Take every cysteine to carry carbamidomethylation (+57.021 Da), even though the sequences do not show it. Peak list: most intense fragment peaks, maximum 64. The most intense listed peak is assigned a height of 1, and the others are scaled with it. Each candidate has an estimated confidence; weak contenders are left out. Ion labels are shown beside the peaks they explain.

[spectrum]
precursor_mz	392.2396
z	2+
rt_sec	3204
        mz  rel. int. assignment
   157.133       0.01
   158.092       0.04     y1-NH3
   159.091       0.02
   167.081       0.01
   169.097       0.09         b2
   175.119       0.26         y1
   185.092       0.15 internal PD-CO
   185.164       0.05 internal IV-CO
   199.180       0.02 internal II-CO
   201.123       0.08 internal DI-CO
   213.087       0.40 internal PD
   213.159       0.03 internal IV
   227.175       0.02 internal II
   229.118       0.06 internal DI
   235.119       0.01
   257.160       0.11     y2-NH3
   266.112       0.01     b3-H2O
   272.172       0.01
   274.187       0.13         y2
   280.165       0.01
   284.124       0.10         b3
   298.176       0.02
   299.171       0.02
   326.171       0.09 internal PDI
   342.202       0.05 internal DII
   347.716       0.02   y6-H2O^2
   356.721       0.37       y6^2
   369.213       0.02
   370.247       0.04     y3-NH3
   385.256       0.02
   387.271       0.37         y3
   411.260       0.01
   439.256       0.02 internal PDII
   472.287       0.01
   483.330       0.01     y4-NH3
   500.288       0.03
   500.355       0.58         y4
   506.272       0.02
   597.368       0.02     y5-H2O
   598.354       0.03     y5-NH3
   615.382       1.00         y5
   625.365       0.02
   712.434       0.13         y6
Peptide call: APDIIVR
Probability: 0.99
Other possibilities: nothing close
Modified residues: none
Chemical formula: C35H62N10O10
Theoretical neutral mass: 782.4650 Da
Explained intensity: 95%
Measured neutral mass: 782.465 Da

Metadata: Species listed for the study: Alteromonas macleodii and Ruegeria pomeroyi DSS-3. Experimental condition: strain: DSS-3; material: cells; medium: glucose + acetate. Proteins were digested with trypsin. Which instrument? Orbitrap Fusion.